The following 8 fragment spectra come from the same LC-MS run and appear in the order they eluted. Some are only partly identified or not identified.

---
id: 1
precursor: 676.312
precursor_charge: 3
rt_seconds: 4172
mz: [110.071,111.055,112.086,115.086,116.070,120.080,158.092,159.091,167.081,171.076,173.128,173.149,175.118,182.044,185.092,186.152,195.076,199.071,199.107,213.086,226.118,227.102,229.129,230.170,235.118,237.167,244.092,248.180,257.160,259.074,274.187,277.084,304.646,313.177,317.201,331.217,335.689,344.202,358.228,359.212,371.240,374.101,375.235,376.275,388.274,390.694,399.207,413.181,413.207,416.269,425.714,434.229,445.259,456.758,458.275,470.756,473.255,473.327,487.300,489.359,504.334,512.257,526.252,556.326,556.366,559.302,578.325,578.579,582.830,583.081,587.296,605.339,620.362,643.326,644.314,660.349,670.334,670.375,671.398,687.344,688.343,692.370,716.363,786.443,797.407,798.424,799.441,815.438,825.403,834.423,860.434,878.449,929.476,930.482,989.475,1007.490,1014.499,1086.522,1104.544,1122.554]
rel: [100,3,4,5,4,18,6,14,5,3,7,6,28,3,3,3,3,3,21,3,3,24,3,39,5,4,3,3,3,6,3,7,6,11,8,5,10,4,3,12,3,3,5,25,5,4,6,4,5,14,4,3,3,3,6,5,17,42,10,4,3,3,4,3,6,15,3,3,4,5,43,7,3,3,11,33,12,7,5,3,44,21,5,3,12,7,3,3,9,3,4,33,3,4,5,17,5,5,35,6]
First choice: (tmt)-ENNTHPEWSFT(ph)TVR 0.85 / (tmt)-ENNTHPEWS(ph)FTTVR 0.10
Chemical formula: C83[13C]4H129N23[15N]O30P; Theoretical neutral mass: 2025.9149 Da; Explained intensity: 62%; Order not shown by the fragments: P6-E7, W8-T11
Identified fragments, taking the likeliest candidate: 175.118: y1+ +R; 274.187: y2+ +V; 375.235: y3+ +T; 359.212: b1+ +(tmt)-E; 473.255: b2+ +N; 587.296: b3+ +N; 688.343: b4+ +T; 825.403: b5+ +H; 413.207: b5++; 526.252: b7++ +PE; 158.092: y1-NH3+; 257.160: y2-NH3+; 458.275: y4-H3PO4+; 605.339: y5-H3PO4+; 692.370: y6-H3PO4+; 878.449: y7-H3PO4+; 1007.490: y8-H3PO4+; 1104.544: y9-H3PO4+; 670.334: b4-H2O+; 331.217: a1+; 445.259: a2+; 559.302: a3+; 660.349: a4+; 797.407: a5+; 199.107: internal PE-CO; 227.102: internal PE; 235.118: internal HP; 413.181: internal PEW; 110.071: imm. H; 112.086: imm. R-NH3; 120.080: imm. F; 159.091: imm. W; 230.170: whole tag

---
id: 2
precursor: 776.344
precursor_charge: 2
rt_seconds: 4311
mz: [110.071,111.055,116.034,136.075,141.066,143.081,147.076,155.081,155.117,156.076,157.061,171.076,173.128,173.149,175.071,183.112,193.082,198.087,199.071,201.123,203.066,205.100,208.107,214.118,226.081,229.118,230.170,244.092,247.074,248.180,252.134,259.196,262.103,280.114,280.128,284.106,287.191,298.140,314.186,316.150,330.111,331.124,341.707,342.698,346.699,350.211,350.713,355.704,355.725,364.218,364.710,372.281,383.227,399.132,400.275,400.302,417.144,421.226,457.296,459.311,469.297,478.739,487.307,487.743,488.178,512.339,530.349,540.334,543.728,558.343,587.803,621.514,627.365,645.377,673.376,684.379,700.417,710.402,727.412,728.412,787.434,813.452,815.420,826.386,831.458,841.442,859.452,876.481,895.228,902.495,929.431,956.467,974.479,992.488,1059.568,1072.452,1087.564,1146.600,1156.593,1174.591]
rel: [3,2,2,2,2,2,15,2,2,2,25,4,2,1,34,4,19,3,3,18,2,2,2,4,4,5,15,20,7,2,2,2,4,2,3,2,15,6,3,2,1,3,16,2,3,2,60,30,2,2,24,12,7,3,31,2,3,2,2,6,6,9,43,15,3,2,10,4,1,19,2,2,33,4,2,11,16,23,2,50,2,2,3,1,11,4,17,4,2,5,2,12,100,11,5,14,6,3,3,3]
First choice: (tmt)-GLSAST(ph)MDLSSSS 0.80 / (tmt)-GLSAS(ph)TMDLSSSS 0.20
Identified fragments, taking the likeliest candidate: 193.082: y2+ +SS; 280.114: y3+ +S; 287.191: b1+ +(tmt)-G; 400.275: b2+ +L; 487.307: b3+ +S; 558.343: b4+ +A; 645.377: b5+ +S; 826.386: b6+ +T(ph); 1072.452: b8+ +MD; 175.071: y2-H2O+; 262.103: y3-H2O+; 469.297: b3-H2O+; 540.334: b4-H2O+; 627.365: b5-H2O+; 728.412: b6-H3PO4+; 859.452: b7-H3PO4+; 974.479: b8-H3PO4+; 1087.564: b9-H3PO4+; 1174.591: b10-H3PO4+; 259.196: a1+; 372.281: a2+; 459.311: a3+; 530.349: a4+; 173.128: internal LS-CO; 183.112: internal LS-H2O; 201.123: internal LS; 229.118: internal DL; 247.074: internal MD; 298.140: internal DLS-H2O; 316.150: internal DLS; 230.170: whole tag

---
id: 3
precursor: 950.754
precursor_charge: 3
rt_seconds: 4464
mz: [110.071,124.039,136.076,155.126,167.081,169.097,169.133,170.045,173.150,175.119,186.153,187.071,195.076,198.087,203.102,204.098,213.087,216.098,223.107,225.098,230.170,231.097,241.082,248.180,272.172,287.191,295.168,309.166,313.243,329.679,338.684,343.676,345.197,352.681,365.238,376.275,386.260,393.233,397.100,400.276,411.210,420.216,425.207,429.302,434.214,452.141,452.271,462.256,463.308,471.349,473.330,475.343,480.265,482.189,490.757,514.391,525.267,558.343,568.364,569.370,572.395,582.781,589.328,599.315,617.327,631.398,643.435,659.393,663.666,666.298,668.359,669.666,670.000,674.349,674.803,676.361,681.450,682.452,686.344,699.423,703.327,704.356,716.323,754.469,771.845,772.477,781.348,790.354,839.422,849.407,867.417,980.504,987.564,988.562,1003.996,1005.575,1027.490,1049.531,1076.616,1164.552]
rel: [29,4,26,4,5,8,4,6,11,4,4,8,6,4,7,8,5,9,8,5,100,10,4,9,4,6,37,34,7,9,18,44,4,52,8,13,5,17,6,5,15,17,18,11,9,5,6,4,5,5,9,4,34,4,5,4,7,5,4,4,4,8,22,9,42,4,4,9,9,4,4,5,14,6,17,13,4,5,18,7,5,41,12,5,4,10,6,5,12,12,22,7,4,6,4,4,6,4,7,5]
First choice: (tmt)-YSHSYLS(ph)DS(ph)DTEAK(tmt)LTETNA 0.55 / (tmt)-YSHSYLS(ph)DSDT(ph)EAK(tmt)LTETNA 0.35
Identified fragments, taking the likeliest candidate: 204.098: y2+ +NA; 1005.575: y7+; 1076.616: y8+ +A; 393.233: b1+ +(tmt)-Y; 480.265: b2+ +S; 617.327: b3+ +H; 309.166: b3++; 704.356: b4+ +S; 352.681: b4++; 867.417: b5+ +Y; 434.214: b5++; 980.504: b6+ +L; 490.757: b6++; 187.071: y2-NH3+; 987.564: y7-H2O+; 462.256: b2-H2O+; 599.315: b3-H2O+; 686.344: b4-H2O+; 343.676: b4-H2O++; 849.407: b5-H2O+; 425.207: b5-H2O++; 1049.531: b7-H3PO4+; 525.267: b7-H3PO4++; 1164.552: b8-H3PO4+; 582.781: b8-H3PO4++; 365.238: a1+; 452.271: a2+; 589.328: a3+; 676.361: a4+; 839.422: a5+; 198.087: internal TN-H2O; 203.102: internal TE-CO; 213.087: internal TE-H2O; 216.098: internal TN; 225.098: internal SH; 231.097: internal TE; 429.302: internal AK(tmt); 471.349: internal K(tmt)L; 558.343: internal EAK(tmt); 572.395: internal K(tmt)LT; 643.435: internal AK(tmt)LT; 659.393: internal TEAK(tmt); 110.071: imm. H; 136.076: imm. Y; 230.170: whole tag

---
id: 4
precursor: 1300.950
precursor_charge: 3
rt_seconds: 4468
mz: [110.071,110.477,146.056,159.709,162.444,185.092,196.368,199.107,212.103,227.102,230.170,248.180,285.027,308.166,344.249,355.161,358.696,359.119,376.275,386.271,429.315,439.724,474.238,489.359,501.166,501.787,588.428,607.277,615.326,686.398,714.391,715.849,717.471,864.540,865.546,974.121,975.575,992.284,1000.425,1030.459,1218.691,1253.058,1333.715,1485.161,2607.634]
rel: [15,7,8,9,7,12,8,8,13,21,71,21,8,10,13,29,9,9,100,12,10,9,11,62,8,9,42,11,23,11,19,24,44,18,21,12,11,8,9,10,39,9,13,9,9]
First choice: (tmt)-RC(cam)S(ph)VTSM(ox)ESTVSSGTQTTVQDDPEQFEVIK(tmt) 0.60 / (tmt)-RC(cam)SVTSM(ox)ESTVSS(ph)GTQTTVQDDPEQFEVIK(tmt) 0.05
Identified fragments, taking the likeliest candidate: 376.275: y1+ +K(tmt); 489.359: y2+ +I; 588.428: y3+ +V; 717.471: y4+ +E; 864.540: y5+ +F; 1218.691: y8+ +PEQ; 1333.715: y9+ +D; 386.271: b1+ +(tmt)-R; 975.575: y6-NH3+; 615.326: b3-H3PO4+; 308.166: b3-H3PO4++; 714.391: b4-H3PO4+; 199.107: internal PE-CO; 227.102: internal PE; 355.161: internal PEQ; 359.119: internal QDD; 230.170: whole tag

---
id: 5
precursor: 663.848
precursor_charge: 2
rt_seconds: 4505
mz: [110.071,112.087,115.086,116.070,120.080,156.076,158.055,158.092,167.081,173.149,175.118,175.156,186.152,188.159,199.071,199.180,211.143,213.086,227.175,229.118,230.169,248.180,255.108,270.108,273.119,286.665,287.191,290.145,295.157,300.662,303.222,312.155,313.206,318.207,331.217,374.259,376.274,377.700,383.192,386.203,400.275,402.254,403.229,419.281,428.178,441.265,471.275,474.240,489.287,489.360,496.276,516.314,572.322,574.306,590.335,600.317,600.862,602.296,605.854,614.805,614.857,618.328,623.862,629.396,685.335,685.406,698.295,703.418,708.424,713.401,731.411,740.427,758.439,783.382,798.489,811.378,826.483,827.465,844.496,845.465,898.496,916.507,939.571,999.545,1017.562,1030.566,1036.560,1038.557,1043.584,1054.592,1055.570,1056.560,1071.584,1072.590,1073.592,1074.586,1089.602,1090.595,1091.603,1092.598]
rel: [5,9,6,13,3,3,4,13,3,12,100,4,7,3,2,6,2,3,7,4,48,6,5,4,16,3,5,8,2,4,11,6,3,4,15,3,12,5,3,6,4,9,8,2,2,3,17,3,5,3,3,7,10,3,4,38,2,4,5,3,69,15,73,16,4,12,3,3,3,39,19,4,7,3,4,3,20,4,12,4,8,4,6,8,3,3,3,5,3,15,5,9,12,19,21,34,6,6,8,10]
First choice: (tmt)-TAS(ph)ELLLDR 0.98
Chemical formula: C51[13C]4H97N13[15N]O21P; Theoretical neutral mass: 1325.6795 Da; Explained intensity: 51%; Order not shown by the fragments: none
Identified fragments: 175.118: y1+ +R; 290.145: y2+ +D; 403.229: y3+ +L; 516.314: y4+ +L; 629.396: y5+ +L; 758.439: y6+ +E; 331.217: b1+ +(tmt)-T; 402.254: b2+ +A; 698.295: b4+ +S(ph)E; 811.378: b5+ +L; 158.092: y1-NH3+; 273.119: y2-NH3+; 386.203: y3-NH3+; 740.427: y6-H2O+; 827.465: y7-H3PO4+; 898.496: y8-H3PO4+; 471.275: b3-H3PO4+; 600.317: b4-H3PO4+; 713.401: b5-H3PO4+; 826.483: b6-H3PO4+; 939.571: b7-H3PO4+; 1054.592: b8-H3PO4+; 303.222: a1+; 374.259: a2+; 783.382: a5+; 614.857: parent-H3PO4++; 199.180: internal LL-CO; 227.175: internal LL; 229.118: internal LD; 112.087: imm. R-NH3; 230.169: whole tag

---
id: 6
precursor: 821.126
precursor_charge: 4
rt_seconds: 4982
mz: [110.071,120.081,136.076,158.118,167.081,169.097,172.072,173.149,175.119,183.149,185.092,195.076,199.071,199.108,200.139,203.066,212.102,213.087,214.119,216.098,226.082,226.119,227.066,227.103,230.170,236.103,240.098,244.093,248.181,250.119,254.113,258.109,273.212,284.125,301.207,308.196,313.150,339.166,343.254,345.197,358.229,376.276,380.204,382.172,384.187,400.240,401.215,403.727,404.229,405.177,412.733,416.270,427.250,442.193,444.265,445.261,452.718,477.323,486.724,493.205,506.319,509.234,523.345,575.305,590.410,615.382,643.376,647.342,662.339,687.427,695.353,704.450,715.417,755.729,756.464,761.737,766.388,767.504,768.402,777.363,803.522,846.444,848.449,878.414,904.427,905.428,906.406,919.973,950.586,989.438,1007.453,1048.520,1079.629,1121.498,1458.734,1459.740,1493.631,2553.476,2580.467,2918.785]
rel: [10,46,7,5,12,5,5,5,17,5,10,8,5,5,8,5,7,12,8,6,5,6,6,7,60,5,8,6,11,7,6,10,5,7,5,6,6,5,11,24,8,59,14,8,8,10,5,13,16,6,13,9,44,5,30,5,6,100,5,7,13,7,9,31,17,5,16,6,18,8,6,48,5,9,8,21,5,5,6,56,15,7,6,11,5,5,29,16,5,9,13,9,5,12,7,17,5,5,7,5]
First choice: (tmt)-DVMSDETNNEETES(ph)PSQEFVNITK(tmt) 0.75 / (tmt)-DVMSDETNNEETESPS(ph)QEFVNITK(tmt) 0.15 / (tmt)-DVMSDETNNEET(ph)ESPSQEFVNITK(tmt) 0.10
Identified fragments, taking the likeliest candidate: 376.276: y1+ +K(tmt); 477.323: y2+ +T; 590.410: y3+ +I; 704.450: y4+ +N; 803.522: y5+ +V; 950.586: y6+ +F; 1079.629: y7+ +E; 345.197: b1+ +(tmt)-D; 444.265: b2+ +V; 575.305: b3+ +M; 662.339: b4+ +S; 777.363: b5+ +D; 906.406: b6+ +E; 1007.453: b7+ +T; 1121.498: b8+ +N; 1493.631: b11+ +NEE; 687.427: y4-NH3+; 989.438: b7-H2O+; 416.270: a2+; 878.414: a6+; 167.081: internal PS-H2O; 185.092: internal PS; 203.066: internal SD; 214.119: internal VN; 216.098: internal TN; 226.082: internal NE-H2O; 240.098: internal QE-H2O; 244.093: internal NE; 258.109: internal QE; 313.150: internal PSQ; 405.177: internal QEF; 442.193: internal PSQE; 120.081: imm. F; 230.170: whole tag

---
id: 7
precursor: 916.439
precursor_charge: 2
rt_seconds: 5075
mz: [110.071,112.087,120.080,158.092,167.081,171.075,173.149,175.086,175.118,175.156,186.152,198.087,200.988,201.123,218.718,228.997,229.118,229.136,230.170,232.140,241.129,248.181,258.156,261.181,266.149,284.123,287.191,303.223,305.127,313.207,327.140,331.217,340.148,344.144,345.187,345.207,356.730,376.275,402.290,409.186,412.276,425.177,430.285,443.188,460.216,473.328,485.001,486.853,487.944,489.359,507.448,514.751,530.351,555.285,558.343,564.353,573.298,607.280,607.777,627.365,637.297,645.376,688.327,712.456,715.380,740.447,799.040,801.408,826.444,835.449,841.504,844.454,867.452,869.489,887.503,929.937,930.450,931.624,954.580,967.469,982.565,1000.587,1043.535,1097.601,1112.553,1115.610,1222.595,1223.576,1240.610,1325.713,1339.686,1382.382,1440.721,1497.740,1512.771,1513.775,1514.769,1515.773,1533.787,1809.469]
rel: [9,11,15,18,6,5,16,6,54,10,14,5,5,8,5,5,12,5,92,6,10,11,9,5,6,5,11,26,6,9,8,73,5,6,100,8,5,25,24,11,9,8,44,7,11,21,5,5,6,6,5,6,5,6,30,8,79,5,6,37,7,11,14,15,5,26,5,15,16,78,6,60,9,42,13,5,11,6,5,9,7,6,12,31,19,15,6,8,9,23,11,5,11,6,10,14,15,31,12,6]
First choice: (tmt)-TVQS(ph)LEIDLDSM(ox)R 0.99
Chemical formula: C70[13C]4H128N18[15N]O30PS; Theoretical neutral mass: 1830.8637 Da; Explained intensity: 53%; Order not shown by the fragments: S4-E6, I7-D8, L9-D10, S11-M12
Identified fragments: 175.118: y1+ +R; 409.186: y3+ +SM(ox); 637.297: y5+ +LD; 331.217: b1+ +(tmt)-T; 430.285: b2+ +V; 558.343: b3+ +Q; 967.469: b6+ +S(ph)LE; 158.092: y1-NH3+; 258.156: y2-CH4SO+; 305.127: y2-NH3+; 345.187: y3-CH4SO+; 460.216: y4-CH4SO+; 573.298: y5-CH4SO+; 688.327: y6-CH4SO+; 801.408: y7-CH4SO+; 930.450: y8-CH4SO+; 1043.535: y9-CH4SO+; 412.276: b2-H2O+; 627.365: b4-H3PO4+; 740.447: b5-H3PO4+; 869.489: b6-H3PO4+; 1097.601: b8-H3PO4+; 1325.713: b10-H3PO4+; 303.223: a1+; 402.290: a2+; 530.351: a3+; 867.452: parent-H3PO4++; 344.144: internal DLD; 112.087: imm. R-NH3; 230.170: whole tag

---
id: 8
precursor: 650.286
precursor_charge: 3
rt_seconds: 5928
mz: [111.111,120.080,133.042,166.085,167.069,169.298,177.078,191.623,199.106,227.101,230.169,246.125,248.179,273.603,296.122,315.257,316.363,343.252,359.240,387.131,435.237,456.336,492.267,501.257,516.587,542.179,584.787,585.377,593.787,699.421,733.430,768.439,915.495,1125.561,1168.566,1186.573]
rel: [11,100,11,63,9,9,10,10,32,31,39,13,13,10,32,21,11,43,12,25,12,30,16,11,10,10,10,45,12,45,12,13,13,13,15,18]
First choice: (tmt)-ILENSEDSS(ph)PEC(cam)LF 0.60 / (tmt)-ILENSEDS(ph)SPEC(cam)LF 0.35
Identified fragments, taking the likeliest candidate: 166.085: y1+ +F; 343.252: b1+ +(tmt)-I; 456.336: b2+ +L; 585.377: b3+ +E; 699.421: b4+ +N; 915.495: b6+ +SE; 768.439: b5-H2O+; 1186.573: b9-H3PO4+; 315.257: a1+; 199.106: internal PE-CO; 227.101: internal PE; 387.131: internal PEC(cam); 120.080: imm. F; 133.042: imm. C(cam); 230.169: whole tag

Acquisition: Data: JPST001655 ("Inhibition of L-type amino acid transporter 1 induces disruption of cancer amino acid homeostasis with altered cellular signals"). The sample material stems from Homo sapiens. Conditions of this sample: material: biliary tract cancer cells; strain: KKU-100; time: 15 min; extract: Fe(III)-IMAC phosphopeptide enrichment. Cleaved with trypsin. Note that the instrument was Q Exactive.